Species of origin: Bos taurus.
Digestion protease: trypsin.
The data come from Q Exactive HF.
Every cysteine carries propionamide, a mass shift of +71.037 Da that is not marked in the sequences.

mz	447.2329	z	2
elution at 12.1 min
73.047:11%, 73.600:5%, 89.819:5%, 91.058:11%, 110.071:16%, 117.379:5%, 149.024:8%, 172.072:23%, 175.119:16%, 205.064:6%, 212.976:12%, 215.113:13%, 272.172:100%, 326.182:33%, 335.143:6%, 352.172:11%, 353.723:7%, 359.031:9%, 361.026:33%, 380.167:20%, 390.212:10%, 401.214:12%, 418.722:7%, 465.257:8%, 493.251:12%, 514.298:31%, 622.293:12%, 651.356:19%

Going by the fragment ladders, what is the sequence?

Since the precursor at m/z 447.2329 has charge 2+, its neutral mass is 892.451 Da.

We read the y series from the C-terminus, starting from water plus a proton (19.018):
y1 175.119: +156.101 = R
y2 272.172: +97.053 = P
y3 401.214: +129.042 = E
y4 514.298: +113.084 = L/I
y5 651.356: +137.058 = H
MH+ minus the last y ion: 242.10 = a gap that fits N + Q (order open)

b series from the N-terminal end, starting value H+ (1.007):
b 172.072: +171.065 = a gap that fits G + N (order open)
b 380.167: +208.095 = a gap that fits A + H (order open)
b 493.251: +113.084 = L/I
b 622.293: +129.042 = E
Last b ion to whole peptide (MH+, less water): 253.15 = a gap that fits P + R (order open)

Joining the ladders at b 172.072 and y 651.356: 71.04 = A

These steps get as far as <171.065>AHLEPR, leaving the gaps open. L = Leu or Ile.

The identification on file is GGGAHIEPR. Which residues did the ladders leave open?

171.065 = GGG (calculated 171.064)
Calculated mass 892.452 Da; observed 892.451 Da.

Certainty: very strong, 99%
Peak annotations:
* 175.119 = y1 +R
* 272.172 = y2 +P
* 401.214 = y3 +E
* 514.298 = y4 +I
* 651.356 = y5 +H
* 326.182 = y5^2+
* 390.212 = y7^2+ +GA
* 418.722 = y8^2+ +G
* 172.072 = b3 +GGG
* 380.167 = b5 +AH
* 493.251 = b6 +I
* 622.293 = b7 +E
* 352.172 = a5
* 465.257 = a6
* 110.071 = imm. H